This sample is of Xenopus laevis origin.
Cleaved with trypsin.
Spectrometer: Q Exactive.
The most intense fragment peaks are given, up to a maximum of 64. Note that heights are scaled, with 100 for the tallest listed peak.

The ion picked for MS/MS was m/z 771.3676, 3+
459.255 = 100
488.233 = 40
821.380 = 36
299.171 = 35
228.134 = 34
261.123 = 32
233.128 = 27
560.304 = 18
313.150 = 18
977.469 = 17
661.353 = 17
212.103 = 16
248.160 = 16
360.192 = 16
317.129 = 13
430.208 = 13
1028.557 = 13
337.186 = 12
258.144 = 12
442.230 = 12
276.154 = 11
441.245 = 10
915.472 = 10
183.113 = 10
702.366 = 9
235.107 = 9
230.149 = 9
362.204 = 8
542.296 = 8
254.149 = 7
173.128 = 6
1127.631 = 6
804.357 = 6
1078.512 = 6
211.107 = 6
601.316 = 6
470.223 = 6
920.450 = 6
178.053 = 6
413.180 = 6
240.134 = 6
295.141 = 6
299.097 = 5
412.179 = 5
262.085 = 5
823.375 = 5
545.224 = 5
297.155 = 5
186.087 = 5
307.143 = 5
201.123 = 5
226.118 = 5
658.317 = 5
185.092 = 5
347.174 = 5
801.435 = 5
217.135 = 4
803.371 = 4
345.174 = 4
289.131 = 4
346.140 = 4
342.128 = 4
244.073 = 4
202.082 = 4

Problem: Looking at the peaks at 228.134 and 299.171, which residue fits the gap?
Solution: A gap of 71.037 fits alanine (A), residue mass 71.037.

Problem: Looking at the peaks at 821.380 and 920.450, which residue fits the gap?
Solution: The peaks are 99.070 apart, matching valine (V) with residue mass 99.068.

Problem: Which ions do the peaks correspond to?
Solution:
173.13	int. SL-CO
183.11	int. SL-H2O
186.09	int. NA
201.12	int. SL
202.08	int. NS
211.11	b2-NH3
212.10	int. PN
228.13	b2
230.15	y2-H2O
240.13	int. TGV-H2O
244.07	int. C(+57.02)T-H2O
248.16	y2
258.14	int. TGV
262.09	int. C(+57.02)T
295.14	int. TPN-H2O
299.17	b3
313.15	int. TPN
317.13	int. NAM
345.17	y3-NH3
362.20	y3
413.18	b4-NH3
430.21	b4
441.25	y4-H2O
442.23	y4-NH3
459.26	y4
542.30	y5-H2O
560.30	y5
658.32	b6
661.35	y6
803.37	y7-H2O
804.36	y7-NH3
821.38	y7
920.45	y8
977.47	y9
1078.51	y10

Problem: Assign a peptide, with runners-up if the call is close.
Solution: INAMLDNSLDFTGVC(+57.02)TTPNTK
Confidence in the match: confident, 99%
Other possibilities: none

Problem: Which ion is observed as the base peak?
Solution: The annotation at m/z 459.255 is y4, which stands for the last 4 residues (PNTK), charge 1+.

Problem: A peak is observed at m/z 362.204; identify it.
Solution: m/z 362.204 is due to y3, that is, the last 3 residues (NTK), charge 1+.

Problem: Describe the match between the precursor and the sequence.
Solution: The calculated m/z is 771.3681, so the error is -0.6 ppm.

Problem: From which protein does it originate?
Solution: Cytoplasmic polyadenylation element-binding protein 1-A (cpeb1-a, Q91572), residues 37 to 57 (shared; other genes: 3).